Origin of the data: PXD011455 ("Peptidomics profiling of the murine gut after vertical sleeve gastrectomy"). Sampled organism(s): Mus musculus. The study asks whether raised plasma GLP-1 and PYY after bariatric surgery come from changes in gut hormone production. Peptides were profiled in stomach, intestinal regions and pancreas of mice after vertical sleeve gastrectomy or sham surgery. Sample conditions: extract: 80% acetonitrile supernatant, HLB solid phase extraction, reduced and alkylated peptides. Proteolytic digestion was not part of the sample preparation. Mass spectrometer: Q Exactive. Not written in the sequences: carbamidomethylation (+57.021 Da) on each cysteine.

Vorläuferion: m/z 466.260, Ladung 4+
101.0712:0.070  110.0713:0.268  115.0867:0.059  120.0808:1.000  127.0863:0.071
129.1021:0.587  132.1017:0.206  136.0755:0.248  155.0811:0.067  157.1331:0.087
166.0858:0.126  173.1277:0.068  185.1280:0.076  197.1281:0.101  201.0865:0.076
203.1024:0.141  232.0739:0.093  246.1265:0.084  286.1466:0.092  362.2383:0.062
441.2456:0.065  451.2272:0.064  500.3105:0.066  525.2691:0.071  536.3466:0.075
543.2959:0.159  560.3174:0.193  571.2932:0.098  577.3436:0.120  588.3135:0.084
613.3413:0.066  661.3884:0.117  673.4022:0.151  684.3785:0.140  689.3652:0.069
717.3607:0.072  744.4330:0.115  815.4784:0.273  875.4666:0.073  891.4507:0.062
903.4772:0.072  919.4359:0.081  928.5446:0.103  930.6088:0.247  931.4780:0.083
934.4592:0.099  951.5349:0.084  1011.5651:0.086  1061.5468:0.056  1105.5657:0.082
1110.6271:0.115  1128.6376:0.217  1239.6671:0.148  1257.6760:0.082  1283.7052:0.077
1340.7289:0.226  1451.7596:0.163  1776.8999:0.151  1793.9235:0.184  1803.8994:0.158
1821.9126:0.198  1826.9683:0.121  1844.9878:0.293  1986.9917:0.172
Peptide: KKSNFEEALAAHKYLL
Estimated confidence: confident, 99%
Elemental formula: C86H136N22O24
Monoisotopic mass: 1861.0098 Da
Bond coverage: 10 of 15
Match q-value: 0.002
Taxon: Mus musculus
Observed mass: 1861.011 Da
Ion assignments: y1 +L (132.1017); y4 +KYL (536.3466); y5 +H (673.4022); y6 +A (744.4330); y7 +A (815.4784); y8 +L (928.5446); y9^2+ +A (500.3105); y10 +E (1128.6376); y11 +E (1257.6760); b2^2+ +KK (129.1021); b8 (934.4592); y10-H2O (1110.6271); y11-H2O (1239.6671); b4-NH3 (441.2456); b5-NH3 (588.3135); b6-NH3 (717.3607); int. AL-CO (157.1331); int. AL (185.1280); int. EA (201.0865); immonium H (110.0713); immonium F (120.0808); immonium Y (136.0755)